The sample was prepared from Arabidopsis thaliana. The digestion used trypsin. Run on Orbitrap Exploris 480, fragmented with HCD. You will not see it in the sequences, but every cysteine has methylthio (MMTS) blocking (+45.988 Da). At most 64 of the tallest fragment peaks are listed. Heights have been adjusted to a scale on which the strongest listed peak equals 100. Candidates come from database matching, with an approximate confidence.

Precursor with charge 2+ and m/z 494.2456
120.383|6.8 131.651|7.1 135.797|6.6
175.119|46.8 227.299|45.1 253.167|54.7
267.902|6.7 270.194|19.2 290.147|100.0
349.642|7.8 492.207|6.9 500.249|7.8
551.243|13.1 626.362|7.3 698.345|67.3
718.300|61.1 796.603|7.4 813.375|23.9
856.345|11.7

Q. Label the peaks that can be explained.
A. 175.119 (y1); 290.147 (y2); 492.207 (y4); 718.300 (y6); 270.194 (b2); 698.345 (b6); 813.375 (b7); 253.167 (b2-NH3)

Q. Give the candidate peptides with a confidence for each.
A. LRPESDDR
Probability correct: 0.99

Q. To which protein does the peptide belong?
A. Putative peptide transporter protein (At1g64500, Q8VZN7), residues 150 to 157; number of other genes with the same peptide: 2.

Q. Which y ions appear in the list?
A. y1, y2, y4 and y6.

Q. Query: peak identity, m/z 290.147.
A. At m/z 290.147 the ion is y2, which denotes the last 2 residues (DR), charge 1+.